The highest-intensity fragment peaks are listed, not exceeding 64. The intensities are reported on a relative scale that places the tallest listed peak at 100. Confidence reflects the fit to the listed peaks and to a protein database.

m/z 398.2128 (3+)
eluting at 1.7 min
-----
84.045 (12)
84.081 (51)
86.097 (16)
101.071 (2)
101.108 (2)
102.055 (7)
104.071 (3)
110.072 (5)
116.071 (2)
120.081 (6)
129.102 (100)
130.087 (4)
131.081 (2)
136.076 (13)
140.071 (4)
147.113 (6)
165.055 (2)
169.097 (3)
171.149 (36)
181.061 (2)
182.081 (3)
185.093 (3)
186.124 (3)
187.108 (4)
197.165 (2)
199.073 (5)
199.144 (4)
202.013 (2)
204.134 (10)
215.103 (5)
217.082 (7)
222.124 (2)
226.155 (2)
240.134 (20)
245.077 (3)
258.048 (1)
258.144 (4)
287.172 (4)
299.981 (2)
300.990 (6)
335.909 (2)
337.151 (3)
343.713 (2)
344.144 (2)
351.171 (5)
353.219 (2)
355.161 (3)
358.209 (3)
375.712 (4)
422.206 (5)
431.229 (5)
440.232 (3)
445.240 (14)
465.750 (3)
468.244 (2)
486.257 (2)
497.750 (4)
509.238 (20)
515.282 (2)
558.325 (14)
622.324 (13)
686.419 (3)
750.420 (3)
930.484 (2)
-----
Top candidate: VVDEKISAM[+15.9949]GK, 99%
Modified residues: oxidation on M9
Chemical formula: C50H89N13O18S
Matched intensity: 75%
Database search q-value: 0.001
Protein: Trafficking protein particle complex subunit 2-like protein (TRAPPC2L, Q9UL33)
Taxon: Homo sapiens
Peak labels:
-----
84.045 (12) imm(E-H2O)
84.081 (51) imm(K-NH3)
86.097 (16) imm(L/I)
101.071 (2) ?
101.108 (2) imm(K)
102.055 (7) imm(E)
104.071 (3) ?
110.072 (5) ?
116.071 (2) ?
120.081 (6) ?
129.102 (100) y(1)-H2O+
130.087 (4) y(1)-NH3+
131.081 (2) ?
136.076 (13) ?
140.071 (4) ?
147.113 (6) y(1)+
165.055 (2) ?
169.097 (3) ?
171.149 (36) a(2)+
181.061 (2) ?
182.081 (3) ?
185.093 (3) ?
186.124 (3) y(2)-H2O+
187.108 (4) y(2)-NH3+
197.165 (2) ?
199.073 (5) ?
199.144 (4) b(2)+
202.013 (2) ?
204.134 (10) y(2)+
215.103 (5) ?
217.082 (7) ?
222.124 (2) ?
226.155 (2) ?
240.134 (20) ?
245.077 (3) ?
258.048 (1) ?
258.144 (4) ?
287.172 (4) y(3)-CH4SO+
299.981 (2) ?
300.990 (6) ?
335.909 (2) ?
337.151 (3) ?
343.713 (2) y(7)-CH4SO++
344.144 (2) int VDE
351.171 (5) y(3)+
353.219 (2) ?
355.161 (3) ?
358.209 (3) y(4)-CH4SO+
375.712 (4) y(7)++
422.206 (5) y(4)+
431.229 (5) y(8)-H2O++
440.232 (3) y(8)++
445.240 (14) y(5)-CH4SO+
465.750 (3) y(9)-CH4SO++
468.244 (2) ?
486.257 (2) int DEKI
497.750 (4) y(9)++
509.238 (20) y(5)+
515.282 (2) ?
558.325 (14) y(6)-CH4SO+
622.324 (13) y(6)+
686.419 (3) y(7)-CH4SO+
750.420 (3) y(7)+
930.484 (2) y(9)-CH4SO+
-----

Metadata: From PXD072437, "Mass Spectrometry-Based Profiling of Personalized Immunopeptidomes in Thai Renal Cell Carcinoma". The sample is from Homo sapiens. Recorded for this sample: material: kidney tumour tissue; clinical group: renal cell carcinoma; extract: HLA class I immunopeptides (W6/32 immunoprecipitation); fraction: 11. The peptides were measured without protease digestion. Data were collected on Q Exactive HF.